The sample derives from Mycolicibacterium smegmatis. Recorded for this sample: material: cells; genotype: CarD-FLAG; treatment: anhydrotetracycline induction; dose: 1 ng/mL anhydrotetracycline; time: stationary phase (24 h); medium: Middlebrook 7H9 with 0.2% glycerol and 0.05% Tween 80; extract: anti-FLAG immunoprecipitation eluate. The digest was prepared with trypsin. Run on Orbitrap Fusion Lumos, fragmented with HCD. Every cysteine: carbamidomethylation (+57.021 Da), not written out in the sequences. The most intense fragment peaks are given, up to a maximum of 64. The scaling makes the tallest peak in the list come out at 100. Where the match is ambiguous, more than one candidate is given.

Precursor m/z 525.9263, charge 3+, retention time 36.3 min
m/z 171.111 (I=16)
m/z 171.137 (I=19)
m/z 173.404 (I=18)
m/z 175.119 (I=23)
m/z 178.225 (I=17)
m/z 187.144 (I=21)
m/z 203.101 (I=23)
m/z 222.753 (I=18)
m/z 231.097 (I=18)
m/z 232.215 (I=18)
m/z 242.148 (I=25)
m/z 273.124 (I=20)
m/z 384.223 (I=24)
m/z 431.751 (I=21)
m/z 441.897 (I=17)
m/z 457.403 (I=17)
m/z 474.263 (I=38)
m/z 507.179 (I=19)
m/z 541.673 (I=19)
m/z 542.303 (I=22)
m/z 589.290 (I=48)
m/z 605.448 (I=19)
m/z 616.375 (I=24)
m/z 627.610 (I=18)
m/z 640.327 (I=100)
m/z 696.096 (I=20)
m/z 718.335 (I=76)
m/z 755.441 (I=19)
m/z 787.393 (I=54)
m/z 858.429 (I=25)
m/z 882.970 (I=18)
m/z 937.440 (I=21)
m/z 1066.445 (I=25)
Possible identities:
  KGDPIEFAEDEGIR: fairly high, 90%
Modifications: none | Elemental formula: C68H106N18O25 | Precursor mass error: -0.4 ppm | Bonds covered: 6 of 13 | From protein: Probable acetyl-CoA acetyltransferase (MSMEG_4920, A0R1Y7) | Location: 204-217 | Organism: Mycolicibacterium smegmatis | Neutral mass: 1574.757 Da | Residues the ladder does not order: K1-E6, E11-I13
Annotation: {"y1": 175.119, "y4": 474.263, "y5": 589.290, "y6": 718.335, "b6": 640.327, "b7": 787.393, "b8": 858.429, "internal-GI": 171.111}